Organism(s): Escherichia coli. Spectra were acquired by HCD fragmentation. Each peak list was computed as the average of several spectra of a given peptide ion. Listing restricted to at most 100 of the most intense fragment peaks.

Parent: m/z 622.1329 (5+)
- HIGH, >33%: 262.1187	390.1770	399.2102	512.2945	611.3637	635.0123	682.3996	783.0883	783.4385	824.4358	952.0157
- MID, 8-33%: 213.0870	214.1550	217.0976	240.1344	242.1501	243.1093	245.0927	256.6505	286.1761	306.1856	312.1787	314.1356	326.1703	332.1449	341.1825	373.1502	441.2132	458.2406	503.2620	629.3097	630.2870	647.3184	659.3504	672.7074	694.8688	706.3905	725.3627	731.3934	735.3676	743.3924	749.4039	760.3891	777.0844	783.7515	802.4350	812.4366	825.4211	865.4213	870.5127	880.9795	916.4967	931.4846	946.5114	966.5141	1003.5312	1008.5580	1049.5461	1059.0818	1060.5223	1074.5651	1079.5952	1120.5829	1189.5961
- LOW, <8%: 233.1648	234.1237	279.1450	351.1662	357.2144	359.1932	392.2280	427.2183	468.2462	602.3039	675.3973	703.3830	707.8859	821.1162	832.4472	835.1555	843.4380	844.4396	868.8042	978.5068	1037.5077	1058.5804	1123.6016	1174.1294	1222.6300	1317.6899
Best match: FNQIGSLTETLAAIKMAKDAGYTAVISHR, 0.99
Calculated monoisotopic mass: 3105.6281 Da
Share of listed intensity explained: 66%
Order not shown by the fragments: F1-N2, G5-S6, K15-M16, H28-R29
Identified fragments: 312.1787 [y2]; 399.2102 [y3]; 512.2945 [y4]; 256.6505 [y4²⁺]; 611.3637 [y5]; 306.1856 [y5²⁺]; 682.3996 [y6]; 392.2280 [y7²⁺]; 946.5114 [y8]; 1003.5312 [y9]; 1074.5651 [y10]; 1189.5961 [y11]; 1317.6899 [y12]; 659.3504 [y12²⁺]; 694.8688 [y13²⁺]; 824.4358 [y15²⁺]; 880.9795 [y16²⁺]; 916.4967 [y17²⁺]; 952.0157 [y18²⁺]; 635.0123 [y18³⁺]; 1008.5580 [y19²⁺]; 672.7074 [y19³⁺]; 1059.0818 [y20²⁺]; 706.3905 [y20³⁺]; 1123.6016 [y21²⁺]; 749.4039 [y21³⁺]; 1174.1294 [y22²⁺]; 783.0883 [y22³⁺]; 868.8042 [y25³⁺]; 262.1187 [b2]; 390.1770 [b3]; 503.2620 [b4]; 647.3184 [b6]; 245.0927 [b2-NH3]; 373.1502 [b3-NH3]; 629.3097 [b6-H2O]; 630.2870 [b6-NH3]; 843.4380 [b8-H2O]; 234.1237 [a2]; 214.1550 [internal QI-CO]; 242.1501 [internal QI]; 243.1093 [internal NQ]; 286.1761 [internal TLA]; 314.1356 [internal TET-H2O]; 332.1449 [internal TET]; 357.2144 [internal TLAA]; 359.1932 [internal GSLT]; 844.4396 [b8-H2O 13C]